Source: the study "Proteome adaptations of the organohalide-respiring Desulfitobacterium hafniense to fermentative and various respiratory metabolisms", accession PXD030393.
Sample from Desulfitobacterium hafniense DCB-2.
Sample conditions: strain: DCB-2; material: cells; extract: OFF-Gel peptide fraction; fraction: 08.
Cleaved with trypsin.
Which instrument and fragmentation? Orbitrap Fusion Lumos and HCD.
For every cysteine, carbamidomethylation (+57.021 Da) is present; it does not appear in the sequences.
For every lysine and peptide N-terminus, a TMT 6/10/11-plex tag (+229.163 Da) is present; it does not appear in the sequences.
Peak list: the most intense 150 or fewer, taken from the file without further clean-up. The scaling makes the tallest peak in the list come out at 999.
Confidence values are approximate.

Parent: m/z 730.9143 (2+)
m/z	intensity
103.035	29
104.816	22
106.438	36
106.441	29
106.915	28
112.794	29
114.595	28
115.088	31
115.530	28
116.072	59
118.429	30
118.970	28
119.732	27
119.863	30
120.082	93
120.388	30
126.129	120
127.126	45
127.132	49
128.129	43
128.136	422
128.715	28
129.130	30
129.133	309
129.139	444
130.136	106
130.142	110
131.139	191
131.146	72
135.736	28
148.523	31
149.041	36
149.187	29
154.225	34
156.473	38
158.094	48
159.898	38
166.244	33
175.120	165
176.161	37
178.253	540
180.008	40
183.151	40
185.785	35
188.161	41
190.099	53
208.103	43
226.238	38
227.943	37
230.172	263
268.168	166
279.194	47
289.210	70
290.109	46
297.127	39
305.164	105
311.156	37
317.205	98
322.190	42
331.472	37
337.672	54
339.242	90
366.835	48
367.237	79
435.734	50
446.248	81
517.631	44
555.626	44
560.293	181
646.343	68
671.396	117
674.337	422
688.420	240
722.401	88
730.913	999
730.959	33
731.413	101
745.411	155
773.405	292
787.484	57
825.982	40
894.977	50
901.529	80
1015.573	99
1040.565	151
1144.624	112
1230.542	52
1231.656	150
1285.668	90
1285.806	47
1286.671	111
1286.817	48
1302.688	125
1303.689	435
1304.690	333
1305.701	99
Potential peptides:
#1 SENNVPLGVFR, 99%
Precursor mass error: +10.6 ppm; Bonds covered: 8 of 10; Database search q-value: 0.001; Protein's organism: Desulfitobacterium hafniense; Observed mass: 1459.814 Da; Residues whose order the peaks leave open: P6-G8
Fragment matches: y1 at 175.120; y2 at 322.190; y6 at 688.420; y7 at 787.484; y8 at 901.529; y9 at 1015.573; y10 at 1144.624; b1 at 317.205; b2 at 446.248; b3 at 560.293; b4 at 674.337; b5 at 773.405; b8 at 1040.565; y1-NH3 at 158.094; y2-NH3 at 305.164; y6-NH3 at 671.396; a1 at 289.210; a4 at 646.343; a5 at 745.411; precursor-NH3++ at 722.401; precursor++ at 730.913; PLG internal at 268.168; VPLG internal at 367.237; imm(F) at 120.082; cleaved tag at 230.172; tag reporter at 126.129; tag reporter at 127.126; tag reporter at 127.132; tag reporter at 128.129; tag reporter at 128.136; tag reporter at 129.130; tag reporter at 129.133; tag reporter at 129.139; tag reporter at 130.136; tag reporter at 130.142; tag reporter at 131.139; tag reporter at 131.146; precursor++ isotope at 731.413